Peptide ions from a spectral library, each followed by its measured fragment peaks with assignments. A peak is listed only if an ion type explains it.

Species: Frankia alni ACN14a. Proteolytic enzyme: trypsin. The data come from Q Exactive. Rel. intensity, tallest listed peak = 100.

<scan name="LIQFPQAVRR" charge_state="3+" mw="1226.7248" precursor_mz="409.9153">
<masses>726.437 709.407 557.828 501.285 492.775 437.257 363.722 355.207 227.176 226.119 199.181 175.119 157.108 120.081 112.088 101.071 86.097</masses>
<heights>8.9 8.2 12.0 38.4 25.8 20.5 29.2 8.9 6.5 9.8 44.3 32.2 4.7 19.8 6.1 8.0 100.0</heights>
<label>"y6" "b6-H2O" "y9++" "y8++" "y8-NH3++" "y7++" "y6++" "y6-NH3++" "b2" "internal-PQ" "a2" "y1" "y1-H2O" "imm(F)" "imm(R-NH3)" "imm(Q)" "imm(L/I)"</label>
</scan>
Confidence in the match: 0.99

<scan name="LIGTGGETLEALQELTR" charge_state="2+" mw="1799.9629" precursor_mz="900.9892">
<masses>1574.805 1556.797 1517.782 1416.733 1359.712 1302.692 1173.648 1072.601 959.516 941.509 830.473 813.444 779.401 778.903 759.437 711.365 646.352 628.333 610.323 518.294 389.251 385.246 345.141 329.182 284.197 276.167 273.119 272.160 254.150 244.092 227.175 216.098 215.140 199.181 198.088 175.119 171.113 159.076</masses>
<heights>64.8 8.6 12.0 58.7 32.7 17.6 74.8 54.8 92.9 7.4 78.7 5.0 7.8 4.7 39.4 9.1 40.2 6.1 6.5 25.1 18.0 5.3 7.8 9.1 13.9 16.9 4.5 4.8 5.4 8.6 35.2 6.6 4.6 100.0 6.6 22.1 4.9 11.6</heights>
<label>"y15" "y15-H2O" "y14" "y13" "y12" "y11" "y10" "y9" "y8" "y8-H2O" "y7" "y7-NH3" "y15-H2O++ isotope" "y15-H2O++" "y6" "b8-H2O" "y5" "b7" "b7-H2O" "y4" "y3" "b4" "internal-TGGE" "internal-IGTG" "b3" "y2" "internal-GTGG" "internal-IGT" "internal-IGT-H2O" "internal-GGE" "b2" "internal-GTG" "internal-TL" "a2" "internal-GTG-H2O" "y1" "internal-IG" "internal-GT"</label>
</scan>
Confidence in the match: 0.99